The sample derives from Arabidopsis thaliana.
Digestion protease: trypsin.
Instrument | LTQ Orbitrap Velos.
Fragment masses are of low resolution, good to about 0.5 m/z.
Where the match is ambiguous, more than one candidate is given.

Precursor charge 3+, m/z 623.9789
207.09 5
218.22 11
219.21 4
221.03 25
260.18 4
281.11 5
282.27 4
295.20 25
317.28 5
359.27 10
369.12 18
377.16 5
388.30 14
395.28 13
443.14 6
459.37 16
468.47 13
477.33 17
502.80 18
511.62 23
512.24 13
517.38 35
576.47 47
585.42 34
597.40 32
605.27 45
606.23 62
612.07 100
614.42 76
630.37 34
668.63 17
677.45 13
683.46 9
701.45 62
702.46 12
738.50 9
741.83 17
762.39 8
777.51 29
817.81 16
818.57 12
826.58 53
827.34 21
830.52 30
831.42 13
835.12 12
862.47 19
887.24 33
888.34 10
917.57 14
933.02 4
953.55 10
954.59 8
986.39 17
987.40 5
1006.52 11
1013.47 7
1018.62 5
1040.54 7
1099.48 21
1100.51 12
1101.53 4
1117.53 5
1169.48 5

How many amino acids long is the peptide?
Number of residues: 17.

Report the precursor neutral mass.
1868.915 Da. Working: subtract the proton mass 1.00728 from the m/z, then multiply by 3.

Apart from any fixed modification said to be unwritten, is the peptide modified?
None.

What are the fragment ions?
612.07 [b11-H2O++] | 606.23 [b5-NH3] | 701.45 [y7] | 826.58 [y15++] | 576.47 [b10-H2O++] | 605.27 [b5-H2O] | 517.38 [y5] | 585.42 [b10++] | 630.37 [y6] | 830.52 [y8] | 777.51 [b14++] | 862.47 [b16++] | 668.63 [b12-H2O++] | 477.33 [b8++] | 741.83 [b13++] | 459.37 [y9++] | 917.57 [y9] | 388.30 [y4] | 677.45 [b12++] | 831.42 [y8 isotope] | 468.47 [b8-H2O++] | 702.46 [y7 isotope] | 218.22 [y2] | 953.55 [b8] | 738.50 [b6] | 683.46 [y7-H2O] | 1040.54 [b9] | 1018.62 [y10] | 1169.48 [b10] | 317.28 [y3]

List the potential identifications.
AFEKFDNTSEALEAVAK (very strong, 99%)